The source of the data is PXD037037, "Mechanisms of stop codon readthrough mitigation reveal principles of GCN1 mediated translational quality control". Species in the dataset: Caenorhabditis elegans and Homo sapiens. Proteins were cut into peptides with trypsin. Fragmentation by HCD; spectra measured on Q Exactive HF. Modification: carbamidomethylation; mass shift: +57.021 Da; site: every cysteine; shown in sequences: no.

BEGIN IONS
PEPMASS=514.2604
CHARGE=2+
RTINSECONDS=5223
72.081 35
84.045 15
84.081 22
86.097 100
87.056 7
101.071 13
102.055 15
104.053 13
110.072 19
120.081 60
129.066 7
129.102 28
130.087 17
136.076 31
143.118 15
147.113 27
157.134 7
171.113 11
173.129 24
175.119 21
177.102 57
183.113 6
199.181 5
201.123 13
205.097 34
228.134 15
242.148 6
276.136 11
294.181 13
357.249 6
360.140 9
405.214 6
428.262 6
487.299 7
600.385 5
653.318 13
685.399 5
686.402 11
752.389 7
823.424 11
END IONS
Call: GFAVTEEFK
Posterior probability: 0.99
PTMs: none
Chemical formula: C48H70N10O15
Monoisotopic mass: 1026.5022 Da
Precursor error: +3.9 ppm
Observed mass: 1026.506 Da
Order not fixed by the main ion series: G1-F2, T5-E7
Assignments: y1 = 147.113, y2 = 294.181, y5 = 653.318, y6 = 752.389, y7 = 823.424, b2 = 205.097, b3 = 276.136, y1-H2O = 129.102, y1-NH3 = 130.087, y3-H2O = 405.214, a2 = 177.102, int(TEE) = 360.140, Imm-V = 72.081, Imm-E-H2O = 84.045, Imm-K-NH3 = 84.081, Imm-E = 102.055, Imm-F = 120.081